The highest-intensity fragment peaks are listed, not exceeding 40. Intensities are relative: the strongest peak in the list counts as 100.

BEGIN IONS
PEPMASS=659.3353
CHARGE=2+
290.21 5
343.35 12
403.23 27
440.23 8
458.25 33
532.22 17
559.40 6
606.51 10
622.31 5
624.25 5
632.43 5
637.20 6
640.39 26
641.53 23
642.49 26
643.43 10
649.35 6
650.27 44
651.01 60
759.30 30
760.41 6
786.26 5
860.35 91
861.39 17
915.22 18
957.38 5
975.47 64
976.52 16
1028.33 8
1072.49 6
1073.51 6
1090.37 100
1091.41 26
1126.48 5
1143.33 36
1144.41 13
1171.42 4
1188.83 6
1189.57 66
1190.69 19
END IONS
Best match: KVDDTVQELDR, probability 99%
PTMs: none | Mass error: -0.9 ppm | Explained intensity: 82% | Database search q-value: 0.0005 | Observed mass: 1316.656 Da
Peak labels: 1090.37: y9+ | 860.35: y7+ | 1189.57: y10+ | 975.47: y8+ | 650.27: precursor-H2O++ | 1143.33: b10+ | 458.25: b4+ | 759.30: y6+ | 403.23: y3+ | 640.39: b6-H2O+ | 1091.41: y9+ 13C | 1190.69: y10+ 13C | 915.22: b8+ | 861.39: y7+ 13C | 532.22: y4+ | 976.52: y8+ 13C | 1144.41: b10+ 13C | 343.35: b3+ | 1028.33: b9+ | 440.23: b4-H2O+ | 760.41: y6+ 13C | 1073.51: y9-NH3+ | 1072.49: y9-H2O+ | 559.40: b5+ | 957.38: y8-H2O+ | 1126.48: b10-NH3+ | 786.26: b7+ | 290.21: y2+ | 1171.42: y10-H2O+

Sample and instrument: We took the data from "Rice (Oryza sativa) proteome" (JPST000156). The sample derives from Oryza sativa. Sample conditions: material: undifferentiated cultured cells; extract: tryptic digest; fraction: SCX fraction 2. Protease: trypsin. Mass spectrometer used: LTQ Orbitrap. The fragment scans are low resolution (about ±0.5 m/z).